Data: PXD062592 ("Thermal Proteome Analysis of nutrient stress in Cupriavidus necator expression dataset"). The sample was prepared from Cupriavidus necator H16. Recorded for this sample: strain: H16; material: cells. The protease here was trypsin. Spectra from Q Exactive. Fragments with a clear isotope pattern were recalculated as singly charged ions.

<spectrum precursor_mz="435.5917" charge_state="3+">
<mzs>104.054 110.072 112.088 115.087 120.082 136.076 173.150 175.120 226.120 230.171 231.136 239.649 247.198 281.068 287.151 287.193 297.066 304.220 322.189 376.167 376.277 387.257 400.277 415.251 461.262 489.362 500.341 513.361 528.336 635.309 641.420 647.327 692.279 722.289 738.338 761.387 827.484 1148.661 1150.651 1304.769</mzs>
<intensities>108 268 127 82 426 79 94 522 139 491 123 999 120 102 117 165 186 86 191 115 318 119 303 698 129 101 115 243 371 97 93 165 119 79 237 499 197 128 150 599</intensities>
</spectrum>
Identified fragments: y1 +R at 175.120, y3^2 +FR at 239.649, b1 +[+229.1629]-G at 287.193, b2 +Q at 415.251, b3 +L at 528.336, b4 +L at 641.420, b6 +AD at 827.484, y3-NH3 at 461.262, y3-NH3^2 at 231.136, y5-NH3 at 647.327, a2 at 387.257, a3 at 500.341, parent at 1304.769, immonium R-NH3 at 112.088, immonium F at 120.082, cleaved tag at 230.171
Peptide: [+229.1629]-GQLLADFRR
Posterior probability: 99%
Modifications: a TMT 6/10/11-plex tag on the N-terminus
Formula: C55[13C]4H98N17[15N]O15
Theoretical neutral mass: 1303.7564 Da
Intensity explained: 57%
Backbone bonds with an ion: 6 of 8
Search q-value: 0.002
Neutral mass: 1303.753 Da
Peptide ends: one end was not made by the enzyme